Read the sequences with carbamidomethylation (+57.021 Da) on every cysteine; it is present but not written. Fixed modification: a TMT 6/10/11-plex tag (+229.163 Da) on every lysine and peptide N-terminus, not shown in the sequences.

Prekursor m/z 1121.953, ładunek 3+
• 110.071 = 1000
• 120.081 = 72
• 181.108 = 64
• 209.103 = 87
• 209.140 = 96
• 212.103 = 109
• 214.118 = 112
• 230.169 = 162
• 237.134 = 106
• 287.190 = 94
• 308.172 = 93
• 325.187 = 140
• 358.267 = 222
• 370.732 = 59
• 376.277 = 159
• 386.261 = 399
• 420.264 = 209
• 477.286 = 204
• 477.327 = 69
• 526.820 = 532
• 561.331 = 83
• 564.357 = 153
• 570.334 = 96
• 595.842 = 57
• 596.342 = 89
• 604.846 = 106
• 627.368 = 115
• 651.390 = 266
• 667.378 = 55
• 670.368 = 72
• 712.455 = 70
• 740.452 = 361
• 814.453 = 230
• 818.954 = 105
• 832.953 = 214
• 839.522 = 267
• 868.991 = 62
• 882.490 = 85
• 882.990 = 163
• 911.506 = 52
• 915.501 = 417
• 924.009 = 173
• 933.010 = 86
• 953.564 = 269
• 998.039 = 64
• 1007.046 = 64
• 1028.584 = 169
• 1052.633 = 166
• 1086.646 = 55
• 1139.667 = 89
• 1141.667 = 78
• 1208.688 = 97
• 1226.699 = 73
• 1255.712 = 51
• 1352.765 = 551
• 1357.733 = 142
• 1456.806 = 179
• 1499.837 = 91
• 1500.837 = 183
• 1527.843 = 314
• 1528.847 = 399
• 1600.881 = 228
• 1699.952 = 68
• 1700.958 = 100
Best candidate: GVPGSIVNVSSMVAHVTFPNLITYSSTK (99%)
Chemical formula: C146[13C]8H249N35[15N]2O44S; Monoisotopic mass: 3362.8314 Da; Share of listed intensity explained: 81%; Bond coverage: 25 of 27; Protein match: Carbonyl reductase [NADPH] 2 (Cbr2, P08074); Position in protein: 126-153; Species: Mus musculus; Order taken from the database: P3-S5
Peak identities:
• 110.071 = 1000 <Imm-H>
• 120.081 = 72 <Imm-F>
• 181.108 = 64 <internal-AH-CO>
• 209.103 = 87 <internal-AH>
• 209.140 = 96 <internal-HV-CO>
• 212.103 = 109 <internal-PN>
• 214.118 = 112 <internal-VN>
• 230.169 = 162 <intact tag>
• 237.134 = 106 <internal-HV>
• 287.190 = 94 <b1>
• 308.172 = 93 <internal-VAH>
• 325.187 = 140 <internal-PNL>
• 358.267 = 222 <a2>
• 370.732 = 59 <?>
• 376.277 = 159 <y1>
• 386.261 = 399 <b2>
• 420.264 = 209 <?>
• 477.286 = 204 <?>
• 477.327 = 69 <y2>
• 526.820 = 532 <?>
• 561.331 = 83 <?>
• 564.357 = 153 <y3>
• 570.334 = 96 <?>
• 595.842 = 57 <?>
• 596.342 = 89 <?>
• 604.846 = 106 <?>
• 627.368 = 115 <b5>
• 651.390 = 266 <y4>
• 667.378 = 55 <?>
• 670.368 = 72 <?>
• 712.455 = 70 <a6>
• 740.452 = 361 <b6>
• 814.453 = 230 <y5>
• 818.954 = 105 <?>
• 832.953 = 214 <b15++>
• 839.522 = 267 <b7>
• 868.991 = 62 <?>
• 882.490 = 85 <b16++>
• 882.990 = 163 <b16++ isotope>
• 911.506 = 52 <?>
• 915.501 = 417 <y6>
• 924.009 = 173 <b17-H2O++>
• 933.010 = 86 <b17++>
• 953.564 = 269 <b8>
• 998.039 = 64 <b18-NH3++>
• 1007.046 = 64 <?>
• 1028.584 = 169 <y7>
• 1052.633 = 166 <b9>
• 1086.646 = 55 <?>
• 1139.667 = 89 <b10>
• 1141.667 = 78 <y8>
• 1208.688 = 97 <b11-H2O>
• 1226.699 = 73 <b11>
• 1255.712 = 51 <y9>
• 1352.765 = 551 <y10>
• 1357.733 = 142 <b12>
• 1456.806 = 179 <b13>
• 1499.837 = 91 <y11>
• 1500.837 = 183 <?>
• 1527.843 = 314 <b14>
• 1528.847 = 399 <b14 isotope>
• 1600.881 = 228 <y12>
• 1699.952 = 68 <y13>
• 1700.958 = 100 <y13 isotope>

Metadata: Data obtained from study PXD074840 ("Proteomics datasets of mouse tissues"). Taxon: Mus musculus. Recorded for this sample: strain: C57BL/6N; sex: male and female mixed in TMT set. Digestion: trypsin. MS instrument: Orbitrap Exploris 240 | fragmentation: HCD.